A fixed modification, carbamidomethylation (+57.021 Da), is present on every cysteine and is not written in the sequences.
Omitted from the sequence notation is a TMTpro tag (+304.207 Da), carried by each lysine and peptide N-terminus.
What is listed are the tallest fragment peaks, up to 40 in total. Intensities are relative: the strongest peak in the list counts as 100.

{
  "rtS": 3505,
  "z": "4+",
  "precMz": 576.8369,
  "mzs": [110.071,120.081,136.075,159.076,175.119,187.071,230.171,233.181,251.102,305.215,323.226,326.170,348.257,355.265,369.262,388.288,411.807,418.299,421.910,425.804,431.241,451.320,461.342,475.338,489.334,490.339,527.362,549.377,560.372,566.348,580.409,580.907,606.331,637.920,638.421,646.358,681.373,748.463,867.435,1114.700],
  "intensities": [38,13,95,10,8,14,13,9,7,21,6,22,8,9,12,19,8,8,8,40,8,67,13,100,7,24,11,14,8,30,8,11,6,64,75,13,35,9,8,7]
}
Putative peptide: KLVPLDYGEDDK - very strong
PTMs: only the fixed ones; Molecular formula: C86[13C]21H173N17[15N]6O31; Monoisotopic mass: 2303.3194 Da; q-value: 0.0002; Source protein: RNA-binding protein 25 (RBM25, P49756); Residues: 711-722; Precursor neutral mass: 2303.318 Da
Peak assignments:
136.075: Imm-Y
159.076: int GE-CO
187.071: int GE
305.215: whole tag
326.170: int PLD
369.262: b1 2+
425.804: b2 2+
451.320: y1
475.338: b3 2+
566.348: y2
580.409: b5 2+
580.907: b5 2+ M+1
637.920: b6 2+
638.421: b6 2+ M+1
681.373: y3
867.435: y5

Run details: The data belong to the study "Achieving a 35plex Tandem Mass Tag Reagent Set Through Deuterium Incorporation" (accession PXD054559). Organism(s): Homo sapiens. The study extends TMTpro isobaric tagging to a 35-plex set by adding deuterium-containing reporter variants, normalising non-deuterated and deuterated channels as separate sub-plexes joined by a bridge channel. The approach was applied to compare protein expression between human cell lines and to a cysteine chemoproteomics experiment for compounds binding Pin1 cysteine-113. Experimental condition: material: cells. The digestion used trypsin. Fragmentation was done with HCD.